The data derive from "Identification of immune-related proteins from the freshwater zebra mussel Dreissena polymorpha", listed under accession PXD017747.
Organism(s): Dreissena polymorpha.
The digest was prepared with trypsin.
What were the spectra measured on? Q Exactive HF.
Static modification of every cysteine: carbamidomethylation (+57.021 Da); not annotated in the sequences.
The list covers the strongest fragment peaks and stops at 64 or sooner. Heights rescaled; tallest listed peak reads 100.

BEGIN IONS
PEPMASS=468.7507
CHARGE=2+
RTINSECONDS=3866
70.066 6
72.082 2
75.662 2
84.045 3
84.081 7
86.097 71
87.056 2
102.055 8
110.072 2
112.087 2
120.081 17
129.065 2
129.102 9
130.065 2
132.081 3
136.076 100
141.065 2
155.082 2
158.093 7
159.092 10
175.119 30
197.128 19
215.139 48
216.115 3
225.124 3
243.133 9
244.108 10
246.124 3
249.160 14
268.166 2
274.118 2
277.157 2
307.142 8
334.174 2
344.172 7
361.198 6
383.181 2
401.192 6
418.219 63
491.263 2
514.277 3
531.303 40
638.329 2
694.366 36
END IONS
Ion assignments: immonium E-18 = 84.045; immonium L/I = 86.097; a1 = 102.055; immonium R-17 = 112.087; immonium Y = 136.076; y1-17 = 158.093; immonium W = 159.092; y1 = 175.119; a2 = 215.139; internal-GW-28 = 216.115; b2-18 = 225.124; b2 = 243.133; internal-GW = 244.108; internal-LY-28 = 249.160; internal-LY = 277.157; internal-YLG = 334.174; y2-17 = 344.172; y2 = 361.198; y3-17 = 401.192; y3 = 418.219; y4-17 = 514.277; y4 = 531.303; y5 = 694.366
Top candidate: ELYLGWR
Chance of being right: 99%
Also possible: none found
PTMs: none; Formula: C45H65N11O11; Theoretical neutral mass: 935.4865 Da; Explained intensity: 83%; Cleavages seen: 5 of 6; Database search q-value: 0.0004; Protein: ADP/ATP translocase (DPMN_023716, A0A9D4RBM8); Taxon: Dreissena polymorpha; Measured neutral mass: 935.487 Da; Order taken from the database: E1-L2